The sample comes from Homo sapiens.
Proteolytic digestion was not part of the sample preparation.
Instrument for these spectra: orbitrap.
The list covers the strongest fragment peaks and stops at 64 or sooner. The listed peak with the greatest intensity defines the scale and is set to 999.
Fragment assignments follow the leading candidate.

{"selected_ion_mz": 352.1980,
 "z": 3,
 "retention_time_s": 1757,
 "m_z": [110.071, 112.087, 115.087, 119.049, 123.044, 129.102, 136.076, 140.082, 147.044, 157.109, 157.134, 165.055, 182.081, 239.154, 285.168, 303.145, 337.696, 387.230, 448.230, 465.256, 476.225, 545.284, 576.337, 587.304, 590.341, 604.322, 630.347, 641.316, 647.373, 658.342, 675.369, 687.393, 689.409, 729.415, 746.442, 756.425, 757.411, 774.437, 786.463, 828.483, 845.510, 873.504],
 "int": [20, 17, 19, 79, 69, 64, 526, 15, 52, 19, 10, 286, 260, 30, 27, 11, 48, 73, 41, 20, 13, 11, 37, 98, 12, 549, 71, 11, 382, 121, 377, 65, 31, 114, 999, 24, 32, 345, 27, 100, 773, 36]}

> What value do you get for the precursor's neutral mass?
Multiplying (m/z − 1.00728) by 3 gives a neutral mass of 1053.572 Da.

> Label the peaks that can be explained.
746.442 (a6), 845.510 (a7), 136.076 (imm. Y), 647.373 (a5), 675.369 (b5), 774.437 (b6), 182.081 (y1), 658.342 (b5-NH3), 587.304 (b4-NH3), 448.230 (b3), 873.504 (b7), 757.411 (b6-NH3), 285.168 (b2), 756.425 (b6-H2O), 112.087 (imm. R-NH3)

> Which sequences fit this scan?
- RQYRAVVY, very high, 99%

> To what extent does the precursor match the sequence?
From the calculated m/z, 352.1979, an error of +0.2 ppm follows.

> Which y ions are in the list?
y1.

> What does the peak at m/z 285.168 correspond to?
m/z 285.168: b2, the first 2 residues (RQ), charge 1+.